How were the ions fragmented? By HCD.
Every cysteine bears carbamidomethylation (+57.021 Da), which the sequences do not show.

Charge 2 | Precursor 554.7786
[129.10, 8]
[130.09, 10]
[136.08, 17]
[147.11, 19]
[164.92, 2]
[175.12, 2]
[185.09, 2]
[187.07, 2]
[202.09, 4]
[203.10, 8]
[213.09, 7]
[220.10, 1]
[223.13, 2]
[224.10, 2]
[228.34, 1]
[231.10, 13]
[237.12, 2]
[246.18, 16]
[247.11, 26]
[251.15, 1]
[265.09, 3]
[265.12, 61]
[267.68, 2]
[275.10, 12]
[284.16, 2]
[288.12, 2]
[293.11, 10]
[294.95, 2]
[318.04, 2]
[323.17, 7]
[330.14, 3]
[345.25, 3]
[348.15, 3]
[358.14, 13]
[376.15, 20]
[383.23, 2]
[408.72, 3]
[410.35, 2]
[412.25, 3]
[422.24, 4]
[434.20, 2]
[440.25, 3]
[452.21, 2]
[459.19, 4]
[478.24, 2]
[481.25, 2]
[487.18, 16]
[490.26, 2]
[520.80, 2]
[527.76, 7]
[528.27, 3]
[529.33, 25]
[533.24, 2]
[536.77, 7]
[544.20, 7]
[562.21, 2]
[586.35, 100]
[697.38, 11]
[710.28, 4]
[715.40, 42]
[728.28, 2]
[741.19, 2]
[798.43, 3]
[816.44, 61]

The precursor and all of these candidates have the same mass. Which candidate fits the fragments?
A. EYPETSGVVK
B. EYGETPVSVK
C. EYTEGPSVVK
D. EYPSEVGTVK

Selected: C, EYTEGPSVVK.

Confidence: 99%
Peak annotations:
129.10  y1-H2O
130.09  y1-NH3
136.08  imm Y
147.11  y1
185.09  internal PS
187.07  internal EG
203.10  internal TE-CO
213.09  internal TE-H2O
231.10  internal TE
246.18  y2
265.12  a2
275.10  b2-H2O
284.16  internal PSV
293.11  b2
345.25  y3
376.15  b3-H2O
408.72  y8²⁺
481.25  y9-H2O²⁺
490.26  y9²⁺
529.33  y5
562.21  b5-H2O
586.35  y6
697.38  y7-H2O
715.40  y7
798.43  y8-H2O
816.44  y8